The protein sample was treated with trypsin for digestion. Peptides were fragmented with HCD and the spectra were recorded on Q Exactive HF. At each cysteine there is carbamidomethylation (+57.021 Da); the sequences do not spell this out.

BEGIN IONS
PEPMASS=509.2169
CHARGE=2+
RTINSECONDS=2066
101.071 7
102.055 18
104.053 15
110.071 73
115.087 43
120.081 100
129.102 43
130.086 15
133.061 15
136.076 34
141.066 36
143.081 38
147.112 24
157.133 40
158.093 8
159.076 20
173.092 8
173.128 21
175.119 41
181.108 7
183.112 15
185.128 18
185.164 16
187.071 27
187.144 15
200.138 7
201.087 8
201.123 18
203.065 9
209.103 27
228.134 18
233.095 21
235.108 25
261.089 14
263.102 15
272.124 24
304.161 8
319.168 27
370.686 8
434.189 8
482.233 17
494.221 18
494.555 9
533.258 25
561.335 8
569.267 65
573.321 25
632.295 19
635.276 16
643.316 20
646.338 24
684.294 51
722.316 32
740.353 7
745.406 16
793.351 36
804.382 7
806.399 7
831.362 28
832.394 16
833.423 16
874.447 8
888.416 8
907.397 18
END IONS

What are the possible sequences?
  ADFN[+0.9840]SYGSR: 0.99

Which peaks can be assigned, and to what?
120.081 -> imm F, 136.076 -> imm Y, 158.093 -> y1-NH3, 159.076 -> a2, 175.119 -> y1, 187.071 -> b2, 319.168 -> y3, 482.233 -> y4, 569.267 -> y5, 684.294 -> y6, 831.362 -> y7

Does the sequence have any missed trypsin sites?
Missed sites: 0.